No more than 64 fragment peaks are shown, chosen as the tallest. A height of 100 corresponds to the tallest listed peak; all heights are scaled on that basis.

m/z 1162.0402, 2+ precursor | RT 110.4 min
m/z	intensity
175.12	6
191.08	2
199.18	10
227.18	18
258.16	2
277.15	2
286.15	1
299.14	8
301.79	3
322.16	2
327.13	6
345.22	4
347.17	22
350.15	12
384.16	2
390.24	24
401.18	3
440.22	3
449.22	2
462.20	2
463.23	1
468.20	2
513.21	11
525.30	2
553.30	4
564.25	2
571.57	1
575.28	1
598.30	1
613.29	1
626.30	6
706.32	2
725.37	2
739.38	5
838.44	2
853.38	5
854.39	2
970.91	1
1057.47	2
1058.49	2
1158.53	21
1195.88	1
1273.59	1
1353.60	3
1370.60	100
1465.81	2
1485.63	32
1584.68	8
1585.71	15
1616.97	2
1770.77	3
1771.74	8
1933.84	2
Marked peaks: y1 = 175.12; y3 = 347.17; y4 = 462.20; y5 = 575.28; y6 = 706.32; y7 = 853.38; y9 = 1057.47; y10 = 1158.53; y12 = 1370.60; y13 = 1485.63; y15 = 1770.77; y16 = 1933.84; b2 = 227.18; b3 = 390.24; b4 = 553.30; b5 = 739.38; b6 = 838.44; a2 = 199.18; a4 = 525.30; internal-WV-CO = 258.16; internal-IY = 277.15; internal-WV = 286.15; internal-YY-CO = 299.14; internal-YW-CO = 322.16; internal-YY = 327.13; internal-YW = 350.15; internal-WVD = 401.18; internal-IYY = 440.22; internal-YYW = 513.21; internal-YWVD = 564.25; internal-IYYW = 626.30
Interpretation: LIYYWVDPDTGFFMLDGDR
ID confidence: very strong
Mods: none; Matched intensity: 83%; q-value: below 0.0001

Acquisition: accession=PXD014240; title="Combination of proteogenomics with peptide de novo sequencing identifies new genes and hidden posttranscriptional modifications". Sample source (organism): Sordaria macrospora. Conditions of this sample: strain: R19027 (wild type); genotype: wild type; genome: PRJNA391581; material: mycelium; time: 7 days; medium: BMM liquid medium; method: trypsin digestion, pH 8. The protease used was trypsin.